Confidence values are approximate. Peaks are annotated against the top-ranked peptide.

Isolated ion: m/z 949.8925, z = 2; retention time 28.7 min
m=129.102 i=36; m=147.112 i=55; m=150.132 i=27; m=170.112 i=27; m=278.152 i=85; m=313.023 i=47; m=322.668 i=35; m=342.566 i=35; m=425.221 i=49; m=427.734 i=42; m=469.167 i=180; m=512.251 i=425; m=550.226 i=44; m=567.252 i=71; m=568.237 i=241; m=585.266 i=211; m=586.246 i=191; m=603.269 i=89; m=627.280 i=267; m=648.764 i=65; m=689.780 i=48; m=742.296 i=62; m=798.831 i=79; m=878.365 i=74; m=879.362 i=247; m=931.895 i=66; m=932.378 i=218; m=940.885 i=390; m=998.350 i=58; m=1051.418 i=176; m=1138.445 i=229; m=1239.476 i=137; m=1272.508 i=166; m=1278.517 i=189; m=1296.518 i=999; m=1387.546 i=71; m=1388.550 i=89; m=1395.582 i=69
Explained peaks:
147.11	y1 +K
278.15	y2 +M
425.22	y3 +F
512.25	y4 +S
627.28	y5 +D
742.30	y6 +D
879.36	y7 +H
1051.42	y9 +GD
1138.45	y10 +S
1239.48	y11 +T
1296.52	y12 +G
648.76	y12^2
1395.58	y13 +V
798.83	y15^2 +SN
603.27	b7
1272.51	b14
1387.55	b15 +D
129.10	y1-18
1278.52	y12-18
689.78	y13-17^2
585.27	b7-18
586.25	b7-17
940.89	parent-18^2
1388.55	b15+i
Proposed peptide: GSGTSNVGTSGDHDDSFMK (99%)
Mods: none
Molecular formula: C75H115N23O33S
Theoretical neutral mass: 1897.7748 Da
Neutral mass: 1897.770 Da
Residues whose order the peaks leave open: G1-T4, S5-N6, G11-D12

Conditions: The biological material was derived from Homo sapiens. Digestion of the proteins employed trypsin. Peptides were fragmented with HCD.